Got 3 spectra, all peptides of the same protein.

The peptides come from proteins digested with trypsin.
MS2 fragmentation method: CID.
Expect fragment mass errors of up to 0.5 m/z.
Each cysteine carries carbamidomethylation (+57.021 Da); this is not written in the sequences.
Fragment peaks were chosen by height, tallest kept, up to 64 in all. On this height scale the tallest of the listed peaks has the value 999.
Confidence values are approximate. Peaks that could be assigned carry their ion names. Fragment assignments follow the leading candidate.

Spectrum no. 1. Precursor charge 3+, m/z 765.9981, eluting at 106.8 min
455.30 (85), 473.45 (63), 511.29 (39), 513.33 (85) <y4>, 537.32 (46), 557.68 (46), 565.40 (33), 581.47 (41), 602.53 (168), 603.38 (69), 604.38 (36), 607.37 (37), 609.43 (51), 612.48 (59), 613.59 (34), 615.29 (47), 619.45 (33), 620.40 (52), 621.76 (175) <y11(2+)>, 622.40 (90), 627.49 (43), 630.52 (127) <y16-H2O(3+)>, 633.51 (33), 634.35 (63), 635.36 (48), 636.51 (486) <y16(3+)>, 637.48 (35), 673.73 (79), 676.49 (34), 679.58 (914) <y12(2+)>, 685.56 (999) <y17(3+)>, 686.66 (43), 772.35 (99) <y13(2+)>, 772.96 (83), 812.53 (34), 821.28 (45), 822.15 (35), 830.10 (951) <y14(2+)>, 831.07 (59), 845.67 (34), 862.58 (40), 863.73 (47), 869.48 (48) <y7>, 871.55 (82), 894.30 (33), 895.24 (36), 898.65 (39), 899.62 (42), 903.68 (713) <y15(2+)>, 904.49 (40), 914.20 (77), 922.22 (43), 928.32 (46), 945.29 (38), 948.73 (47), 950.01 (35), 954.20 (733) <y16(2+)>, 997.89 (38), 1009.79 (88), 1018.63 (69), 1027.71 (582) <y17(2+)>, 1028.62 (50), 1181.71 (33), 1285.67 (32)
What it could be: {"EIFTM(ox)DWDGANMEQVSNHR": "confident, 99%"}

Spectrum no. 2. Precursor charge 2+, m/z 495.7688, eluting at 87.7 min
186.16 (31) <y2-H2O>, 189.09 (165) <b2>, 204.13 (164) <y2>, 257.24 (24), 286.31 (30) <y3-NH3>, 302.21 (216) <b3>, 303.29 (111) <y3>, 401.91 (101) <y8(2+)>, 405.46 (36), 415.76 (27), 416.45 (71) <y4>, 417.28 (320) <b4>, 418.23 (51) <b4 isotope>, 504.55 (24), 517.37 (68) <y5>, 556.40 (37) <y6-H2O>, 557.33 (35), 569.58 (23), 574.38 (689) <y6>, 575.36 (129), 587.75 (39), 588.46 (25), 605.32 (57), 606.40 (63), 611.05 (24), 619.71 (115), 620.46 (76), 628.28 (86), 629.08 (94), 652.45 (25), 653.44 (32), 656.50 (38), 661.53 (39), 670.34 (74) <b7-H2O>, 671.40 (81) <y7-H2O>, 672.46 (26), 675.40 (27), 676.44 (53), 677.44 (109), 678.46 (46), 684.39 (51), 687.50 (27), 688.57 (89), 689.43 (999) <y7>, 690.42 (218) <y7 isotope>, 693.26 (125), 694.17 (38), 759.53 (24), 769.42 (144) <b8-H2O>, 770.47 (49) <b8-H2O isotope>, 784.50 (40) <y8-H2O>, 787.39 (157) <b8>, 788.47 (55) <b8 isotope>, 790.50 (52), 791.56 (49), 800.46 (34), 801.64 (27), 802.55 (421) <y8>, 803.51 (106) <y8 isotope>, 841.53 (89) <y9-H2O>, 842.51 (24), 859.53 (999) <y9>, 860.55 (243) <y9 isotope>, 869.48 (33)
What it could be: {"MGLDGTLVGK": "confident, 99%"}

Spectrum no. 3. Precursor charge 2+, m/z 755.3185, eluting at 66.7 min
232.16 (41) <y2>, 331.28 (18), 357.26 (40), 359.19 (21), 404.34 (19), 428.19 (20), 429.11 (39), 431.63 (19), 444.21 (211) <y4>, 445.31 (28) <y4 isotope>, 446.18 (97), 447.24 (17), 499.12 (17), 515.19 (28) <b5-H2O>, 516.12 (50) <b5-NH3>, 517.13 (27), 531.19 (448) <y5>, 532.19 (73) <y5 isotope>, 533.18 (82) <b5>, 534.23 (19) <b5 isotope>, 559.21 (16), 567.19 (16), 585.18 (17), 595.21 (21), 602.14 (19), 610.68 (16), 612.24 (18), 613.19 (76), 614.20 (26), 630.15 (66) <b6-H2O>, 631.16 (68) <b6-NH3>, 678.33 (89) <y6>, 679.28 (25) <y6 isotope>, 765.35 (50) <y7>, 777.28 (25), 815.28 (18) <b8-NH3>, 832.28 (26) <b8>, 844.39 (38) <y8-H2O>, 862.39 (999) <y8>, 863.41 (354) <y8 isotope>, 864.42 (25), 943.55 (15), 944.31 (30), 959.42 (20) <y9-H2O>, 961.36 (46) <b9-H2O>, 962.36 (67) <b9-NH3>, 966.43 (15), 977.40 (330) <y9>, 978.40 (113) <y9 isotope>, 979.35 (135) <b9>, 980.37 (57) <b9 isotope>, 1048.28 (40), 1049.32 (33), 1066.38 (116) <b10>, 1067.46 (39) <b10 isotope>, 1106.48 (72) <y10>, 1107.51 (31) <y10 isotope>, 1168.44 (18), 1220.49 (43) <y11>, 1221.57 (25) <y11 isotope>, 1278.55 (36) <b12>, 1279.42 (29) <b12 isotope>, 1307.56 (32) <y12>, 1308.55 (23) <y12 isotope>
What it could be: {"MASNEDPSFSPDGR": "confident, 99%"}

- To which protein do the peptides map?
  Tol-Pal system protein TolB (tolB, Q6MRB2, Bdellovibrio bacteriovorus).

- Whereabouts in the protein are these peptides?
  EIFTMDWDGANMEQVSNHR (197-215), MGLDGTLVGK (295-304), MASNEDPSFSPDGR (404-417).

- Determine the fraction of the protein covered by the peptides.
  Out of 461 residues, 43; that is 9%.